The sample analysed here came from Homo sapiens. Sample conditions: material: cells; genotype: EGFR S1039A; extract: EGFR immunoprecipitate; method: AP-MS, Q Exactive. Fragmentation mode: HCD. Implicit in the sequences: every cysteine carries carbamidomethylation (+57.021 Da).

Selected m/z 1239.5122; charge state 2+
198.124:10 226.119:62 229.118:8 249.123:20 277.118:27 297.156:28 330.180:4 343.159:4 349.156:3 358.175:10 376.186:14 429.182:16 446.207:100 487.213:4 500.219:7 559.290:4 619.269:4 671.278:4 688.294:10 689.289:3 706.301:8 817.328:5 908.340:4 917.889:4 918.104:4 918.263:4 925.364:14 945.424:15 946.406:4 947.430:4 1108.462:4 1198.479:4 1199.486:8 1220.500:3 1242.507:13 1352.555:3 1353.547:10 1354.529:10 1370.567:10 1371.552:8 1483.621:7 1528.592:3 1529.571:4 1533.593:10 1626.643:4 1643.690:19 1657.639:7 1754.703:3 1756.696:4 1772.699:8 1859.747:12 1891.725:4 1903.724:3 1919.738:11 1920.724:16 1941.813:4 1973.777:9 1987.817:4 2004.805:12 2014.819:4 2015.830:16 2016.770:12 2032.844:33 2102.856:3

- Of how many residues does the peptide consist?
  Its length is 20 residues.

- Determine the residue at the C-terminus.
  Methionine (M).

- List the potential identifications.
  EFVENSECIQCHPECLPQAM (confident, 99%)

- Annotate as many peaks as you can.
  y3 +QAM = 349.156, y4 +P = 446.207, y5 +L = 559.290, y8 +PEC = 945.424, y10 +CH = 1242.507, y11 +Q = 1370.567, y12 +I = 1483.621, y13 +C = 1643.690, y14 +E = 1772.699, y15 +S = 1859.747, y16 +N = 1973.777, y17 +E = 2102.856, b2 +EF = 277.118, b3 +V = 376.186, b5 +EN = 619.269, b6 +S = 706.301, b9 +ECI = 1108.462, b12 +QCH = 1533.593, b15 +PEC = 1919.738, b16 +L = 2032.844, y4-NH3 = 429.182, y11-H2O = 1352.555, y11-NH3 = 1353.547, y13-NH3 = 1626.643, y14-H2O = 1754.703, b3-H2O = 358.175, b4-H2O = 487.213, b6-H2O = 688.294, b6-NH3 = 689.289, b7-H2O = 817.328, b16-H2O = 2014.819, b16-NH3 = 2015.830, a2 = 249.123, PQ-CO internal = 198.124, PQ internal = 226.119, VE internal = 229.118, PQA internal = 297.156, VEN internal = 343.159, PECL internal = 500.219

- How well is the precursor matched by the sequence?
  The theoretical value, m/z 1239.5133, yields a relative error of -0.9 ppm.

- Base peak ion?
  Ion: y4. m/z: 446.207. Corresponds to the last 4 residues (PQAM), charge 1+.

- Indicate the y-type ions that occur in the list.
  y3, y4, y5, y8, y10, y11, y12, y13, y14, y15, y16 and y17.